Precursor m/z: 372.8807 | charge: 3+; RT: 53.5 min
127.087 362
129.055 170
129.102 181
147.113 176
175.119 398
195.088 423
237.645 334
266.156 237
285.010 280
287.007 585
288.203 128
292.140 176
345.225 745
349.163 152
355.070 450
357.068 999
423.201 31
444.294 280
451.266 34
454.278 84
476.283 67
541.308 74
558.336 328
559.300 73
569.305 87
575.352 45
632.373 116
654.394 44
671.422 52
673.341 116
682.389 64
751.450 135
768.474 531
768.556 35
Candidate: GPGHPLNVGIR
Confidence in the match: 0.99
Modifications: none
Mass error: +0.3 ppm
Matched intensity: 50%
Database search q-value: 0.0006
Species: Homo sapiens
Neutral mass: 1115.620 Da
Cleavage: one end was not made by the enzyme
Explained peaks: a2 (127.087) | y1 (175.119) | internal GH (195.088) | y2 (288.203) | internal PGH (292.140) | y3 (345.225) | b4 (349.163) | y4 (444.294) | y5-NH3 (541.308) | y5 (558.336) | b6 (559.300) | y6-NH3 (654.394) | y6 (671.422) | b7 (673.341) | y7-NH3 (751.450) | y7 (768.474)

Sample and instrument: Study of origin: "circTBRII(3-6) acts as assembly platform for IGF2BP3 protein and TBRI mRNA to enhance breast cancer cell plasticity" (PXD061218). Organism: Homo sapiens. Sample conditions: strain: MDA-MB-231; material: cell lysate; extract: RNA pull-down with biotinylated antisense probe, on-bead tryptic digest. The proteins had been digested by trypsin. Spectra from Orbitrap Exploris 480, fragmentation method HCD.